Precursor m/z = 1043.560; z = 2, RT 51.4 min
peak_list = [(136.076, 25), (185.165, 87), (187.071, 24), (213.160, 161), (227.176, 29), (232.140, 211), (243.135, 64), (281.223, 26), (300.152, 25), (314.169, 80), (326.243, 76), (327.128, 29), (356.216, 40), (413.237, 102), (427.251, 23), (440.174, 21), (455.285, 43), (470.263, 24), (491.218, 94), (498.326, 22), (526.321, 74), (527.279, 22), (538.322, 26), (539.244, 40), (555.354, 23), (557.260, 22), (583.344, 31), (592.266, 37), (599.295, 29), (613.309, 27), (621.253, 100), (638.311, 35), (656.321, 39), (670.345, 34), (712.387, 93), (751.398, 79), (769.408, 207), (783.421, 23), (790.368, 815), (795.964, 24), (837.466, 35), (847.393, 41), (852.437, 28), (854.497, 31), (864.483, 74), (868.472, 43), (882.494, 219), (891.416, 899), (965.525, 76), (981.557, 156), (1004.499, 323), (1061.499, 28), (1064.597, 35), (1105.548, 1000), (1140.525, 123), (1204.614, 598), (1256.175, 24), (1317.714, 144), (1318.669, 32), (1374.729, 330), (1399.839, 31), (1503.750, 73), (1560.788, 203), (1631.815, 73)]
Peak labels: {"232.140": "y2 +GR", "491.218": "y5 +GSD", "592.266": "y6 +T", "790.368": "y8 +PT", "891.416": "y9 +T", "1004.499": "y10 +I", "1105.548": "y11 +T", "1204.614": "y12 +V", "1374.729": "y14 +GL", "1503.750": "y15 +E", "1560.788": "y16 +G", "1631.815": "y17 +A", "213.160": "b2 +VL", "326.243": "b3 +L", "455.285": "b4 +E", "526.321": "b5 +A", "583.344": "b6 +G", "712.387": "b7 +E", "769.408": "b8 +G", "882.494": "b9 +L", "981.557": "b10 +V", "751.398": "b8-H2O", "864.483": "b9-H2O", "1064.597": "b11-H2O", "185.165": "a2", "498.326": "a5", "854.497": "a9", "187.071": "internal GE", "227.176": "internal LL", "243.135": "internal LE", "314.169": "internal LEA", "356.216": "internal LLE", "413.237": "internal TITP", "427.251": "internal LLEA"}
First choice: VLLEAGEGLVTITPTTGSDGR
Conf.: probable, 90%
Not ruled out: -
Mods: none
Molecular formula: C89H152N24O33
Calculated monoisotopic mass: 2085.0954 Da
Matched intensity: 84%
Bond coverage: 15 of 20
Source protein: Dipeptidyl peptidase 3 (DPP3, Q9NY33)
Measured neutral mass: 2085.105 Da

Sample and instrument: The analysed material came from Homo sapiens. Digest: trypsin. Spectra were acquired by HCD fragmentation.